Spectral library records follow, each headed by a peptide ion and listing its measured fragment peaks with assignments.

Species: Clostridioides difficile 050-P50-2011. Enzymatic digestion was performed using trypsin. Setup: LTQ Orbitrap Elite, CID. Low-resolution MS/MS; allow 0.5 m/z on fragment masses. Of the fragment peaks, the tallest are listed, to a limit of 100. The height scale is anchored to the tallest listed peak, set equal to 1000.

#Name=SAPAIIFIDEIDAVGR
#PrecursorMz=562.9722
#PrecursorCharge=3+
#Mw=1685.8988
# mz  intensity  assignment
232.13  240  y(2)
233.13  61
245.12  51
315.64  35
327.35  38  b(4)
331.28  188  y(3)
376.23  63
380.39  53
395.35  41
402.37  212  y(4)
403.31  50  y(4) 13C
407.43  47  b(8)²⁺
422.30  104  b(5)-H2O
423.32  39  b(5)-H2O 13C
437.67  156  y(8)²⁺
440.24  229  b(5)
441.32  51  b(5) 13C
450.39  57
473.31  57
479.31  38
485.50  47
489.39  39
494.44  147  y(9)²⁺
499.09  45
503.53  49
504.70  196
505.37  114
506.96  264
510.49  151
517.34  1000  y(5)
518.35  279  y(5) 13C
519.54  95
522.11  98
534.43  53
535.40  306  b(6)-H2O
536.42  133  b(6)-H2O 13C
541.35  37
542.42  43
543.21  44
544.43  97
545.34  169
546.46  77
551.13  53
553.41  752  b(6)
554.44  210  b(6) 13C
568.68  52
570.39  49
585.90  53  b(11)²⁺
586.60  72
590.38  42
599.70  52
600.53  56
615.84  46
618.42  95
619.40  51
624.65  361  y(11)²⁺
630.43  362  y(6)
631.51  79  y(6) 13C
643.66  51
649.79  55
655.55  93
656.50  36
679.13  251  b(13)²⁺
682.43  66  b(7)-H2O
683.42  63
684.41  39
700.49  194  b(7)
701.47  73  b(7) 13C
716.43  36  y(13)²⁺
728.75  368  b(14)²⁺
729.66  95
730.60  53
731.63  40
733.36  157
734.45  53
743.60  64
755.89  37
756.77  77
757.64  37
759.60  127  y(7)
760.61  43  y(7) 13C
765.22  678  y(14)²⁺
766.06  56
770.56  53
795.55  47  b(8)-H2O
804.33  46
805.45  39
813.44  119  b(8)
814.56  39  b(8) 13C
846.50  41
856.36  52
874.50  348  y(8)
875.64  141  y(8) 13C
899.62  111
900.59  51
903.56  43
1057.76  110  b(10)
1058.76  95
1356.80  42  b(13)
1357.85  65
Confidence in the match: firm